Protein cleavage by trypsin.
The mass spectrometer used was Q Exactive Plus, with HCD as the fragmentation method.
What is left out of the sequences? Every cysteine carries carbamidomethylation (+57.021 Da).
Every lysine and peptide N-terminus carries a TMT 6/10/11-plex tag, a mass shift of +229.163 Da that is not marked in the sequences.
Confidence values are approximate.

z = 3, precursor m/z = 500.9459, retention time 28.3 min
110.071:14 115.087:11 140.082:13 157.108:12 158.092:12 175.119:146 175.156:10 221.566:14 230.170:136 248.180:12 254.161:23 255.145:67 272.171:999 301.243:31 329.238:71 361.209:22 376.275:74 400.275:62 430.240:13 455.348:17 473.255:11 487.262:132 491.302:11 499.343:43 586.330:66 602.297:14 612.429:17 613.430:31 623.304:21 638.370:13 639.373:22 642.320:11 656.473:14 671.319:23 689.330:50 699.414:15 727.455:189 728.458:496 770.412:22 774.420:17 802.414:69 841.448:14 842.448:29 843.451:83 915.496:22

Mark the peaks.
175.119 y1 +R, 272.171 y2 +P, 430.240 y4 +AS, 487.262 y5 +G, 586.330 y6 +V, 699.414 y7 +L, 473.255 b2 +QD, 602.297 b3 +E, 689.330 b4 +S, 802.414 b5 +L, 915.496 b6 +L, 157.108 y1-H2O, 158.092 y1-NH3, 254.161 y2-H2O, 255.145 y2-NH3, 671.319 b4-H2O, 774.420 a5, 230.170 whole tag

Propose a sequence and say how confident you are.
{"QDESLLVGASPR": "99%"}

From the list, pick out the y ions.
y1, y2, y4, y5, y6 and y7.

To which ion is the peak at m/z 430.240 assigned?
m/z 430.240 represents y4, namely the last 4 residues (ASPR), charge 1+.